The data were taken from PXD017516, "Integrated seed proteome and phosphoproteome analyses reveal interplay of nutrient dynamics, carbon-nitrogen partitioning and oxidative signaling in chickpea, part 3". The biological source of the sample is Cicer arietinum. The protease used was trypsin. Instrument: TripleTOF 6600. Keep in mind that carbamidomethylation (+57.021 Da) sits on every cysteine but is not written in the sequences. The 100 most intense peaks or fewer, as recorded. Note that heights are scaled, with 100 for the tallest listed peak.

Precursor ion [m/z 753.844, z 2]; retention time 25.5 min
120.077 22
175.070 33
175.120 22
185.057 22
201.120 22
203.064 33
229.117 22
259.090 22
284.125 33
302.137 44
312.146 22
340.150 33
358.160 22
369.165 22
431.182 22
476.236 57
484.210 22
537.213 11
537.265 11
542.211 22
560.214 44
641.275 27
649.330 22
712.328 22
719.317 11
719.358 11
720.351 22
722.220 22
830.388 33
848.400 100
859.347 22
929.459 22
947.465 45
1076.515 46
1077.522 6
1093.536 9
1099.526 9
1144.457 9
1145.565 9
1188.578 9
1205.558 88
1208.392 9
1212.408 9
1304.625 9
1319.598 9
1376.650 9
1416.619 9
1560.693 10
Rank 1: DSVEEVEAATEEAK
Confidence: almost certain
Other possibilities: nothing close
Chemical formula: C61H99N15O29; Calculated mass: 1505.6733 Da; Bond coverage: 7 of 13; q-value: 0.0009; Source protein: 40S ribosomal protein S8 (LOC101504338, A0A1S2XQ74); Taxon: Cicer arietinum; Stretches of unproven order: D1-S2, A8-T10, E11-K14
What each peak is:
175.070 a2
185.057 b2-H2O
201.120 y2-NH3
203.064 b2
229.117 internal VE
284.125 b3-H2O
302.137 b3
340.150 internal VEE-H2O
358.160 internal VEE
431.182 b4
476.236 y4
542.211 b5-H2O
560.214 b5
641.275 b6-H2O
719.358 y7
830.388 y8-H2O
848.400 y8
929.459 y9-H2O
947.465 y9
1076.515 y10
1077.522 y10 13C
1205.558 y11
1304.625 y12